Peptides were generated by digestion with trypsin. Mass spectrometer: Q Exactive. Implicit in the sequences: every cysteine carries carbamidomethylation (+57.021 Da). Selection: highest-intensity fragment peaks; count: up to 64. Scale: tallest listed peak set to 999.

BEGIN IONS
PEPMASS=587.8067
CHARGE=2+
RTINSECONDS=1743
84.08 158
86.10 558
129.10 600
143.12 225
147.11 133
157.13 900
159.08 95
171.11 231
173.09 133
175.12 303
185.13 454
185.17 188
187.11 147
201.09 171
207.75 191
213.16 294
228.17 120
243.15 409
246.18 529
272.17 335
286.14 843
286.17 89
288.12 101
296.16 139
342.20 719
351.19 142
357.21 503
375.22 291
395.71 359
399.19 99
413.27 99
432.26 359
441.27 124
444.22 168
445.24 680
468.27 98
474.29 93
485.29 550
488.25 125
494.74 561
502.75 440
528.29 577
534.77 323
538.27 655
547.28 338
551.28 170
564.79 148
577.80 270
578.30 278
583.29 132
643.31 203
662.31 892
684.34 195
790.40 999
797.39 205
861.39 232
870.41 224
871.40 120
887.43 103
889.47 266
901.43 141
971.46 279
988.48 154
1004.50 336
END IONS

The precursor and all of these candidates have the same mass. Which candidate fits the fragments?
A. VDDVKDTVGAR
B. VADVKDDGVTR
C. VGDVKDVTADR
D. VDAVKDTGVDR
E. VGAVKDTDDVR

VADVKDDGVTR, choice B.

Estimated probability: 99%
Annotated peaks: immonium K-NH3 84.08, a2+ 143.12, b2+ 171.11, y1+ 175.12, b3+ 286.14, y7++ 395.71, y4+ 432.26, y8++ 445.24, y9++ 502.75, y10++ 538.27, y5+ 547.28, y6+ 662.31, y7+ 790.40, y8+ 889.47, y9+ 1004.50
Apparently also in the isolation window: ALTGETDGRPR, charge 2, m/z 586.80; its peaks: b2+ 185.13, y2+ 272.17, b3+ 286.17, y4+ 485.29, y8+ 887.43, b9+ 901.43, y9+ 988.48